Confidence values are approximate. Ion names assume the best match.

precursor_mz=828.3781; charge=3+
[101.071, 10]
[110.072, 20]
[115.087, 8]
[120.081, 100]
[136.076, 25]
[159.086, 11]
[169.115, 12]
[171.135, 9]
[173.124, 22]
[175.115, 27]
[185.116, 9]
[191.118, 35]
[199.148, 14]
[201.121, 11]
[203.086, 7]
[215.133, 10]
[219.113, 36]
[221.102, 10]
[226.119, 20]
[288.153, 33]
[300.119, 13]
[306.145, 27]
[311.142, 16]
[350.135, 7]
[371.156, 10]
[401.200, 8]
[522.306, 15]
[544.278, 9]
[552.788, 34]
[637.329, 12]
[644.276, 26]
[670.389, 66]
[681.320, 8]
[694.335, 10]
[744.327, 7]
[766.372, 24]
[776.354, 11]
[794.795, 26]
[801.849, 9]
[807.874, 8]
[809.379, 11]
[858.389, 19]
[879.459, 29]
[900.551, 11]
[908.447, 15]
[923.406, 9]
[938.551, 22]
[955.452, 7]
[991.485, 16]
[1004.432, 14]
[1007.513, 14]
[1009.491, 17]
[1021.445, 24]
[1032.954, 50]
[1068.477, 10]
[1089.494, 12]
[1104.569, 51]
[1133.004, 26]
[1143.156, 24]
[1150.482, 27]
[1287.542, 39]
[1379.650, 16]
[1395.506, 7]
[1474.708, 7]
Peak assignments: y6 = 670.389 | y9 +SC[+45.9877]D = 1021.445 | y10 +E = 1150.482 | y11 +H = 1287.542 | y11 2+ = 644.276 | y13 2+ +SI = 744.327 | y14 2+ +D = 801.849 | y15 2+ +L = 858.389 | y17 2+ +YE = 1004.432 | y18 2+ +G = 1032.954 | y19 2+ +L = 1089.494 | y20 2+ +S = 1133.004 | b2 +FA = 219.113 | b3 +S = 306.145 | a2 = 191.118 | internal SL = 201.121 | internal GYE = 350.135 | H immonium = 110.072 | F immonium = 120.081 | Y immonium = 136.076
Sequences that fit:
1) FASLGYELDSIHESC[+45.9877]DPVEAVR - 0.99
Mods: methylthio (MMTS) blocking on C15
Calculated monoisotopic mass: 2482.1145 Da
Precursor mass error: -0.8 ppm
Explained intensity: 46%
Backbone bonds with an ion: 11 of 21
Protein: dipeptidase E (LOC424109, A0A8V0ZLS7)
Neutral mass: 2482.112 Da

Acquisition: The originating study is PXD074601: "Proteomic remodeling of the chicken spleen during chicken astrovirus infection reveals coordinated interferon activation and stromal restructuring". Organism: Gallus gallus. Recorded for this sample: strain: specific-pathogen-free White Leghorn; material: spleen; time: 4 days post-infection. The sample was digested using trypsin. The instrument used was Q Exactive.